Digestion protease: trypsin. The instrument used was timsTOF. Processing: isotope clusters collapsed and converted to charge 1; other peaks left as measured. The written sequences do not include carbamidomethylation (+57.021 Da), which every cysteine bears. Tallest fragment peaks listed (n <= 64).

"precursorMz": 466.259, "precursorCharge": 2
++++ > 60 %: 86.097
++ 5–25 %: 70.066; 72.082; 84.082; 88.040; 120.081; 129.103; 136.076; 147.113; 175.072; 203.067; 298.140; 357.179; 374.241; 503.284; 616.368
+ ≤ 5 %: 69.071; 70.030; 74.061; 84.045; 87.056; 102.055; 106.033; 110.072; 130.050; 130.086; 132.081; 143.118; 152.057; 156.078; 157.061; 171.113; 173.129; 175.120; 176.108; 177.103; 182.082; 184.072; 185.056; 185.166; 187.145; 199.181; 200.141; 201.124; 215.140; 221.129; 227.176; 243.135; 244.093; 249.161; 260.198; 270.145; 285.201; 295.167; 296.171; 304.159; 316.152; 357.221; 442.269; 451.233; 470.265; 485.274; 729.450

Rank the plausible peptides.
1. DSLIENLK, probability 0.99

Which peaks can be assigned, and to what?
84.045  imm. E-18
84.082  imm. K-17
86.097  imm. L/I
87.056  imm. N
88.040  a1
102.055  imm. E
129.103  y1-18
130.086  y1-17
147.113  y1
173.129  internal-SL-28
175.072  a2
185.056  b2-18
199.181  internal-LI-28
201.124  internal-SL
203.067  b2
215.140  internal-IE-28
227.176  internal-LI
243.135  internal-IE
244.093  internal-EN
260.198  y2
298.140  b3-18
316.152  b3
357.179  internal-IEN
374.241  y3
470.265  internal-LIEN
485.274  y4-18
503.284  y4
616.368  y5
729.450  y6

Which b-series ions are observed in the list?
b2 and b3.